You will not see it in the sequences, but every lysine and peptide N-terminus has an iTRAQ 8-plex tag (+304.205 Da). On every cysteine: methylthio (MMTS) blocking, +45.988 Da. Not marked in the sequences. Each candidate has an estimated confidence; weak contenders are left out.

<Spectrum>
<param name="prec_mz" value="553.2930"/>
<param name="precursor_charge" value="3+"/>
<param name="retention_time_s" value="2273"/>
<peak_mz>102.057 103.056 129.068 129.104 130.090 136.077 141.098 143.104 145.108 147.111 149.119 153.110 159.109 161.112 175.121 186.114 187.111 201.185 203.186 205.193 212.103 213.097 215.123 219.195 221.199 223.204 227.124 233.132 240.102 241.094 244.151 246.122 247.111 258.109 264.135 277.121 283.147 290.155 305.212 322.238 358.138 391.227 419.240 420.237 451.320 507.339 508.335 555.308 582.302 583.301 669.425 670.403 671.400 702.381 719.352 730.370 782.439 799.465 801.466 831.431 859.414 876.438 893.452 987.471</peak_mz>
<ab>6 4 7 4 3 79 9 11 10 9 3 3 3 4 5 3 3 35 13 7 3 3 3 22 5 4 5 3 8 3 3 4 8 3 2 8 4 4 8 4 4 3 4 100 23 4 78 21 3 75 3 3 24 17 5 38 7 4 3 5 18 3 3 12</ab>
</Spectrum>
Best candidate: DYFEQYGK
Confidence: almost certain, 99%
Molecular formula: C63[13C]14H112N16[15N]2O22; Precursor mass error: -2.2 ppm; Explained intensity: 64%; Backbone bonds with an ion: 7 of 7; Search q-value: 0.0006; Residues the ladder does not order: none
Fragment annotation: 420.237 [b(1)] | 136.077 [imm Y] | 508.335 [y(2)] | 583.301 [b(2)] | 730.370 [b(3)] | 671.400 [y(3)] | 451.320 [y(1)] | 555.308 [a(2)] | 859.414 [b(4)] | 702.381 [a(3)] | 987.471 [b(5)] | 305.212 [whole tag] | 782.439 [y(4)-NH3] | 799.465 [y(4)] | 258.109 [internal-EQ]

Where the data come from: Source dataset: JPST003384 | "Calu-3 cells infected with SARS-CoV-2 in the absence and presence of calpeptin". The sample was prepared from Homo sapiens. Conditions of this sample: strain: Calu-3; material: cells. Cleaved with trypsin. Analysis was carried out on TripleTOF 5600.